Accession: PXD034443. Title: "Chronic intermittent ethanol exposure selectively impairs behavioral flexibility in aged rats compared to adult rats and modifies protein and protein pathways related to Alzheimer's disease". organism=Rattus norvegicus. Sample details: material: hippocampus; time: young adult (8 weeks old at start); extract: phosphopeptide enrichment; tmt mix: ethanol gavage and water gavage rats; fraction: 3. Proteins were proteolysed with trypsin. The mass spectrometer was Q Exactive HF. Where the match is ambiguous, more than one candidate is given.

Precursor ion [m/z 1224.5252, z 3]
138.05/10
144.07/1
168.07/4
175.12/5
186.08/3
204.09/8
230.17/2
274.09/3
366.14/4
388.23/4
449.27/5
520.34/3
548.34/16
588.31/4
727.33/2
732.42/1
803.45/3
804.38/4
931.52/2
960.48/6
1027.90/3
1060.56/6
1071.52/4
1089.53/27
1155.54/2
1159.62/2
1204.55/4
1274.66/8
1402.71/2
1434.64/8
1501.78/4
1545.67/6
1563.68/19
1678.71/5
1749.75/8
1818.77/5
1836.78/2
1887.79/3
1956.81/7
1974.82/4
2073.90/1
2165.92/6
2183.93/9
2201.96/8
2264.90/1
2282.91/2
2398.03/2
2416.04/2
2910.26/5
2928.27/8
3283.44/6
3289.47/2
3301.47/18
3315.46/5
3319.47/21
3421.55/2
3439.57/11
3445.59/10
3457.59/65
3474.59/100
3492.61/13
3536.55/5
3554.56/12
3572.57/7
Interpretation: (tmtpro)-GSVPSAQEVDQVSS(ph)S(ph)ADETEDERSEAENVR
Match confidence: 0.40
Lower-ranked matches: (tmtpro)-GSVPSAQEVDQVS(ph)S(ph)SADETEDERSEAENVR (0.30); (tmtpro)-GSVPSAQEVDQVS(ph)SS(ph)ADETEDERSEAENVR (0.30)
Positional isomers that this scan does not fully resolve.
Peak annotations (first sequence):
175.12 y1
388.23 y3
449.27 b2
520.34 a3
548.34 b3
588.31 y5
732.42 b5
803.45 b6
804.38 y7
931.52 b7
960.48 y8
1060.56 b8
1071.52 y9-H2O
1089.53 y9
1159.62 b9
1204.55 y10
1274.66 b10
1402.71 b11
1434.64 y12
1501.78 b12
1545.67 y13-H2O
1563.68 y13
1678.71 y14
1749.75 y15
1818.77 y16-H3PO4